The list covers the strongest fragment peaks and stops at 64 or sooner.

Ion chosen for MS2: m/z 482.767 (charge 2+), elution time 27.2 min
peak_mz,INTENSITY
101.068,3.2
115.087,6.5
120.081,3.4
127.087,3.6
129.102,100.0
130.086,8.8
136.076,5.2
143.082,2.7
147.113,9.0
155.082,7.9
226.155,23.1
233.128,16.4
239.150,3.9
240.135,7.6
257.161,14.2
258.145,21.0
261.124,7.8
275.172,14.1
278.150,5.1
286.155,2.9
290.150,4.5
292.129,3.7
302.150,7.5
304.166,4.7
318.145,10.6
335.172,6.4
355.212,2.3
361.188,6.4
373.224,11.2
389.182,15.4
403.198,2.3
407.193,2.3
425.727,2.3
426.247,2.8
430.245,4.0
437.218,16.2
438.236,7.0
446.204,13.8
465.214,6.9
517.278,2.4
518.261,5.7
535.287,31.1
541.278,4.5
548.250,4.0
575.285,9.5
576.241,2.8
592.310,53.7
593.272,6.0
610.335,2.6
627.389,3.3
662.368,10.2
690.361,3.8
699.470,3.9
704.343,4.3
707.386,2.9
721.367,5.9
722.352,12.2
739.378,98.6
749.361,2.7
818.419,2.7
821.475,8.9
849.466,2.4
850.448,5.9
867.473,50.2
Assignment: PKFGPYQK, probability 99%
Molecular formula: C47H69N11O11
Calculated mass: 963.5178 Da
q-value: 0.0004
Protein match: Serine/threonine-protein kinase LATS2 (LATS2, Q9NRM7)
Protein positions: 68-75
Species: Homo sapiens
Measured neutral mass: 963.519 Da
Fragment ions: 129.10 = y1-H2O, 739.38 = y6, 592.31 = y5, 867.47 = y7, 535.29 = y4, 226.16 = b2, 258.15 = y2-NH3, 233.13 = internal PY-CO, 389.18 = internal PYQ, 257.16 = y2-H2O, 275.17 = y2, 446.20 = internal GPYQ, 722.35 = y6-NH3, 373.22 = b3, 318.15 = internal GPY, 662.37 = a6, 575.29 = y5-NH3, 147.11 = y1, 130.09 = y1-NH3, 155.08 = internal GP, 261.12 = internal PY, 302.15 = internal FGP, 438.24 = y3, 465.21 = internal FGPY, 850.45 = y7-NH3, 518.26 = y4-NH3, 136.08 = immonium Y, 430.25 = b4, 690.36 = b6, 292.13 = internal YQ, 127.09 = internal GP-CO, 120.08 = immonium F, 818.42 = b7, 517.28 = y4-H2O, 425.73 = y7-NH3 2+, 355.21 = b3-H2O

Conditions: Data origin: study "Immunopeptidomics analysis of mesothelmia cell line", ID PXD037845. Sample from Homo sapiens. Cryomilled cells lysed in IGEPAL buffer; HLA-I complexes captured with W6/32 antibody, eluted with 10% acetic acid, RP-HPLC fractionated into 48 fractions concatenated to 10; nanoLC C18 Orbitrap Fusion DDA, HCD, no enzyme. No digest: the peptides were measured without adding a protease. Note that the instrument was Orbitrap Fusion.